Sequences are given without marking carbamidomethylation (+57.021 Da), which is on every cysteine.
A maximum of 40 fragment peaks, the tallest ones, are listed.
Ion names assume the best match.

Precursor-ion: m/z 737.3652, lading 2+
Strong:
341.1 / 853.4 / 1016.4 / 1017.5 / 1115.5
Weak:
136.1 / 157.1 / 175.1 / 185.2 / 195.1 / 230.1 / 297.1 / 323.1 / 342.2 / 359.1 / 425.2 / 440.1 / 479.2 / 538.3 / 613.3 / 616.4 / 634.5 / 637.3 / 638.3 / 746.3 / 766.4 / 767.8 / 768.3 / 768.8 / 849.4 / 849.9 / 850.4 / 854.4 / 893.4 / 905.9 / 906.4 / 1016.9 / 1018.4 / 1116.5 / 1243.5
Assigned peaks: y1 at 175.1 | y3 at 425.2 | y4 at 538.3 | y5 at 637.3 | y6 at 766.4 | y7 at 853.4 | y8 at 1016.4 | y9 at 1115.5 | y10 at 1243.5 | b3 at 359.1 | y1-H2O at 157.1 | y10-H2O++ at 613.3 | b3-H2O at 341.1 | b4-H2O at 440.1 | immonium Y at 136.1 | y5 M+1 at 638.3 | y7 M+1 at 854.4 | y9 M+1 at 1116.5
Match: ETQVYSEVISYR
Est. probability: 0.99
Chemical formula: C65H100N16O23
Bond coverage: 9 of 11
Source protein: GMP synthase [glutamine-hydrolyzing] (guaA, Q117L8)
Protein positions: 81-92
Protein's organism: Trichodesmium erythraeum
Order not fixed by the main ion series: E1-T2, S10-Y11

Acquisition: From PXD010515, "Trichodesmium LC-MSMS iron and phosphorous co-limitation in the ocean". Source species: Trichodesmium erythraeum IMS101. Sample details: strain: IMS101. Digestion protease: trypsin. Acquired on Orbitrap Fusion. The fragment scans are low resolution (about ±0.5 m/z).